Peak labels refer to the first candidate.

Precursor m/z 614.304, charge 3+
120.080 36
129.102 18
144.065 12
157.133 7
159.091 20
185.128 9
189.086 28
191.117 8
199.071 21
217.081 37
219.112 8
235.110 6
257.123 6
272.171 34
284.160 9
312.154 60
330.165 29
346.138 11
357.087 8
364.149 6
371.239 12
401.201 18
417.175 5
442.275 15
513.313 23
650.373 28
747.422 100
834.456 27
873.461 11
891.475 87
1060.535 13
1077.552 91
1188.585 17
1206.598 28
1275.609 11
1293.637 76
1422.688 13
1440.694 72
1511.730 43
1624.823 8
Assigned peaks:
* 272.17 = y2
* 371.24 = y3
* 442.28 = y4
* 513.31 = y5
* 650.37 = y6
* 747.42 = y7
* 834.46 = y8
* 891.48 = y9
* 1077.55 = y10
* 1206.60 = y11
* 1293.64 = y12
* 1440.69 = y13
* 1511.73 = y14
* 1624.82 = y15
* 217.08 = b2
* 330.17 = b3
* 401.20 = b4
* 873.46 = y9-18
* 1060.54 = y10-17
* 1188.59 = y11-18
* 1275.61 = y12-18
* 1422.69 = y13-18
* 199.07 = b2-18
* 312.15 = b3-18
* 189.09 = a2
* 157.13 = int. LA-28
* 185.13 = int. LA
* 191.12 = int. AF-28
* 219.11 = int. AF
* 346.14 = int. FSE-18
* 364.15 = int. FSE
* 120.08 = Imm-F
* 159.09 = Imm-W
Matches:
- DTLAFSEWGSPHAAVPR | very strong
Modifications: none
Formula: C83H121N23O25
Explained intensity: 94%
Taxon: Homo sapiens
Observed mass: 1839.890 Da
Order not fixed by the main ion series: D1-T2, P16-R17

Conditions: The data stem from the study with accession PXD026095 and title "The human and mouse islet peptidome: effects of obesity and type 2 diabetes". The study's record names Homo sapiens and Mus musculus. Sample preparation did not include digestion with a protease. Source instrument: Q Exactive.